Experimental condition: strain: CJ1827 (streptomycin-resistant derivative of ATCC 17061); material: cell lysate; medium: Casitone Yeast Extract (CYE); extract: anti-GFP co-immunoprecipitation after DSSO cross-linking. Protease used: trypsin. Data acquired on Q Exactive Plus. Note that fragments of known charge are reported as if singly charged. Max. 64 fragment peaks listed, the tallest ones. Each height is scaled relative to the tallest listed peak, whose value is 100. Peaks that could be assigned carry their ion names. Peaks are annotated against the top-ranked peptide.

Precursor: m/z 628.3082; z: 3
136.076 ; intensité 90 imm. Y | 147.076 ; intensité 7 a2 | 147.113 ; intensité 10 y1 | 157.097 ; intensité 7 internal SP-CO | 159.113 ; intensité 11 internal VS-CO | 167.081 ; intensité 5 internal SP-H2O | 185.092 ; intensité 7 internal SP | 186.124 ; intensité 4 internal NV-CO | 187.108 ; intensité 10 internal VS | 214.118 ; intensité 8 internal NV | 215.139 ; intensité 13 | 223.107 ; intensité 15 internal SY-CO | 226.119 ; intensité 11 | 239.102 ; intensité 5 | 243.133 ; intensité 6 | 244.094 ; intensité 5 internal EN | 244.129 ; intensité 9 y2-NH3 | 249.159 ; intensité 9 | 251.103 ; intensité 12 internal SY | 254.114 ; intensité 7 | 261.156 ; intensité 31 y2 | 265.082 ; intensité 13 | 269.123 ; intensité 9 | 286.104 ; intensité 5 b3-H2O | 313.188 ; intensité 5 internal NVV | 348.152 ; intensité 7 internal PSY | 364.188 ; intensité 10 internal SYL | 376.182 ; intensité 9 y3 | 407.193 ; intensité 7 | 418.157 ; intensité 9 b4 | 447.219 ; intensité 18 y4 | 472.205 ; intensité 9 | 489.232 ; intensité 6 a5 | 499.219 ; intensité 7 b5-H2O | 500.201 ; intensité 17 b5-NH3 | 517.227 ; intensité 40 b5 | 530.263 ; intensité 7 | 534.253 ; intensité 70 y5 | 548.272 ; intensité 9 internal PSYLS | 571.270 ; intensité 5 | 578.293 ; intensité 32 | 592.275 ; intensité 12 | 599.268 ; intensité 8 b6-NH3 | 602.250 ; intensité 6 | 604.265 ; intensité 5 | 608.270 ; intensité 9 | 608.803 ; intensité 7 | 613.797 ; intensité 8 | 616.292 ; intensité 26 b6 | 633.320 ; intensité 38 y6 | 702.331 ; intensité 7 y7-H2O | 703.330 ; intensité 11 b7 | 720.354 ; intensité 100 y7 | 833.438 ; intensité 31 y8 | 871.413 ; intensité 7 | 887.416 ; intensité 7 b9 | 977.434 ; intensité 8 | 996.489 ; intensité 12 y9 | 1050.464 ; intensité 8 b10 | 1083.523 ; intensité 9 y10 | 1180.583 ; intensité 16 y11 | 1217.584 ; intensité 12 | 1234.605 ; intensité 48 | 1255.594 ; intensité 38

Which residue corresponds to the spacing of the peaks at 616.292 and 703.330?
The spacing comes out at 87.038. That corresponds to serine (S), residue mass 87.032.

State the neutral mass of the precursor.
1881.903 Da, from (m/z − 1.00728) × 3.

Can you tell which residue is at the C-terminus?
Lysine (K).

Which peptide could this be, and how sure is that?
SSENVVSPSYLSVSADNK, near certain, 99%

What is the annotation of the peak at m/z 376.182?
The ion y3 gives the peak at m/z 376.182; it corresponds to the last 3 residues (DNK), charge 1+.